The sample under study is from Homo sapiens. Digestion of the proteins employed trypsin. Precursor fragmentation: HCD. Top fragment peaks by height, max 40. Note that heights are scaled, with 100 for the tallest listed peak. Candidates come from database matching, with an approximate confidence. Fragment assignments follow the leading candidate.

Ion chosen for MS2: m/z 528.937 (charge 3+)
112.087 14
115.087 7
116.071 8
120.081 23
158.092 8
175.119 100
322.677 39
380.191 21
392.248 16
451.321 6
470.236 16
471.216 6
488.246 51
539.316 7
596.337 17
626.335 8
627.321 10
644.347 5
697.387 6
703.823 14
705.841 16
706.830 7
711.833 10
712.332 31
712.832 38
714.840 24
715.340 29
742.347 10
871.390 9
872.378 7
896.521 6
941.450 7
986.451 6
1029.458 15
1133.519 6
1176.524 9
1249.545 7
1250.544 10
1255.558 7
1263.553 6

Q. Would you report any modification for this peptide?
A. Yes, record a TMTpro tag on the N-terminus.

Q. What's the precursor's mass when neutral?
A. M = (m/z − 1.00728) × 3 = 1583.789 Da.

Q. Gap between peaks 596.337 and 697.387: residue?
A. The spacing of 101.050 matches threonine (T), whose residue mass is 101.048.

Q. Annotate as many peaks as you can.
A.
- y1 +R, 175.119
- y4 +PTD, 488.246
- y5 +R, 644.347
- y5++, 322.677
- y6++ +D, 380.191
- b1 +[TMTpro]-S, 392.248
- b2 +F, 539.316
- b3 +G, 596.337
- b4 +T, 697.387
- b6 +ED, 941.450
- b10++, 705.841
- y1-NH3, 158.092
- y4-H2O, 470.236
- y4-NH3, 471.216
- y5-H2O, 626.335
- y5-NH3, 627.321
- y6-NH3, 742.347
- y7-NH3, 871.390
- y9-NH3, 1029.458
- y10-NH3, 1176.524
- imm R-NH3, 112.087
- imm F, 120.081

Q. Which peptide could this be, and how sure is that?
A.
1) [TMTpro]-SFGTEDRPTDR (firm, 99%)

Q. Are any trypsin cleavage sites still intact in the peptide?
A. There are none.

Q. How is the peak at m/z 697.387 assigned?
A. m/z 697.387 is b4: the first 4 residues (SFGT), charge 1+.

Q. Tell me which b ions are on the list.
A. b1, b2, b3, b4, b6 and b10.